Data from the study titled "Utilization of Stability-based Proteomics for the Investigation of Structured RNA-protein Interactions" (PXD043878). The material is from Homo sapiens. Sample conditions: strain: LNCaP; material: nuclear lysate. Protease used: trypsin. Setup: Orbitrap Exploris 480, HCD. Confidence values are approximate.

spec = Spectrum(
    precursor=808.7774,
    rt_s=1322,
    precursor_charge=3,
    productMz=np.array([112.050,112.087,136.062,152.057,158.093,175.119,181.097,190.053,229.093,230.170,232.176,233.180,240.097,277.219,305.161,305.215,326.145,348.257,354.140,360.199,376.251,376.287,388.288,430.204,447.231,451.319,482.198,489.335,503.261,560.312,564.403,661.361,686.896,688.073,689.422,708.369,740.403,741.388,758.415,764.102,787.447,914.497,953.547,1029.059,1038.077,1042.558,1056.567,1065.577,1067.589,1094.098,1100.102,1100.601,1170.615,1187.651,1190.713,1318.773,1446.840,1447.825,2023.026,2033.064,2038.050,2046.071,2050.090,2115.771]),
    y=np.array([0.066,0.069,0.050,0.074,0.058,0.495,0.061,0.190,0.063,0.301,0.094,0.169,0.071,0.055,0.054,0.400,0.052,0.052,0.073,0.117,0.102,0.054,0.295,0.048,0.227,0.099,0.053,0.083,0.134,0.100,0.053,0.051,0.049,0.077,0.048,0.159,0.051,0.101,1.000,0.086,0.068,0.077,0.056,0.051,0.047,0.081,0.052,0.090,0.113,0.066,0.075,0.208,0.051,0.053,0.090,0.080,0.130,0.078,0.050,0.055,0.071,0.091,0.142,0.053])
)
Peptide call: (+42.01)-M(+15.99)NNQK(+304.21)QQK(+304.21)PTLSGQR
Estimated confidence: 99%
Modifications: acetylation on the N-terminus, oxidation on M1, a TMTpro tag on K5 and a TMTpro tag on K8
Formula: C89[13C]14H176N28[15N]4O32S
Matched intensity: 51%
Bond coverage: 10 of 14
From protein: eIF5-mimic protein 2 (BZW1, Q7L1Q6)
Location: 1-15
Organism: Homo sapiens
Neutral mass: 2423.310 Da
Residues the ladder does not order: N2-K5, G13-Q14
Ion assignments: 112.087 (Imm-R-NH3), 158.093 (y1-NH3+), 175.119 (y1+), 190.053 (b1+), 240.097 (b2-CH4SO+), 305.215 (intact tag), 354.140 (b3-CH4SO+), 360.199 (y3+), 430.204 (y4-NH3+), 447.231 (y4+), 482.198 (b4-CH4SO+), 560.312 (y5+), 661.361 (y6+), 689.422 (internal QK(+304.21)Q), 740.403 (y7-H2O+), 741.388 (y7-NH3+), 758.415 (y7+), 787.447 (precursor-CH4SO+++), 914.497 (b5-CH4SO+), 1042.558 (b6-CH4SO+), 1170.615 (b7-CH4SO+), 1190.713 (y8+), 1318.773 (y9+), 1446.840 (y10+)